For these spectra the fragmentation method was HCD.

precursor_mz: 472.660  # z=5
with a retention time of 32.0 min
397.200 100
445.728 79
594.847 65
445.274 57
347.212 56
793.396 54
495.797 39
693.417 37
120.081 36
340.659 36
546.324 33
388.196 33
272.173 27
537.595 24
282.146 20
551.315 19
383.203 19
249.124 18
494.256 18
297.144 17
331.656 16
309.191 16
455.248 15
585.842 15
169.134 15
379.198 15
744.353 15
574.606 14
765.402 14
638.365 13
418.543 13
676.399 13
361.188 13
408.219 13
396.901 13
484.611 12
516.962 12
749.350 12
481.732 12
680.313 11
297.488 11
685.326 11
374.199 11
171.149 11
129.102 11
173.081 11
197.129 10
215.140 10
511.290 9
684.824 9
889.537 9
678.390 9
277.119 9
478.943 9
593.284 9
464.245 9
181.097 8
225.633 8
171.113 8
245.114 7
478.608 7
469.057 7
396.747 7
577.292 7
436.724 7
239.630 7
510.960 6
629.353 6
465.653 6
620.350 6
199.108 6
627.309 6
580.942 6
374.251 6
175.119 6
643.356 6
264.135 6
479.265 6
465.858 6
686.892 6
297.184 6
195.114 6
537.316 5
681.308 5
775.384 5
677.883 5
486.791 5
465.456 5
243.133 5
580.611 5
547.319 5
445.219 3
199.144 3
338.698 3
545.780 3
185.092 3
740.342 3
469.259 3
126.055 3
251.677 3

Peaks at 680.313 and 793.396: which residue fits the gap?
The gap equals 113.083 and corresponds to leucine or isoleucine (L/I), which has a residue mass of 113.084.

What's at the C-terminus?
Arginine, symbol R.

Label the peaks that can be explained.
169.13 int PV-CO, 171.11 int PT-CO, 175.12 y1, 181.10 int PT-H2O, 185.09 int PS, 195.11 int PP, 197.13 int PV, 199.11 int PT, 239.63 b4 2+, 264.14 int PPS-H2O, 272.17 y2, 282.15 int PPS, 297.14 b5 2+, 297.18 y8 3+, 297.49 b8 3+, 331.66 b6-H2O 2+, 338.70 y6-NH3 2+, 340.66 b6 2+, 347.21 y6 2+, 379.20 int PPPS, 388.20 b7-H2O 2+, 396.75 y7 2+, 396.90 y11 3+, 397.20 b7 2+, 436.72 b8-H2O 2+, 445.27 y8 2+, 445.73 b8 2+, 469.06 parent-H2O 5+, 469.26 parent-NH3 5+, 486.79 y9-H2O 2+, 494.26 b9 2+, 495.80 y9 2+, 537.32 y10-H2O 2+, 546.32 y10 2+, 577.29 b11-H2O 2+, 585.84 y11-H2O 2+, 593.28 b5, 594.85 y11 2+, 629.35 y12-H2O 2+, 638.37 y12 2+, 677.88 y13-H2O 2+, 680.31 b6, 686.89 y13 2+, 693.42 y6, 765.40 a7, 775.38 b7-H2O, 793.40 b7, 889.54 y8

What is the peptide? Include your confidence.
SRPHDSLPPPSPTTPVPAPRPR
Estimated probability: 99%
Other possibilities: n/a

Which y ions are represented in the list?
y1, y2, y6, y7, y8, y9, y10, y11, y12 and y13.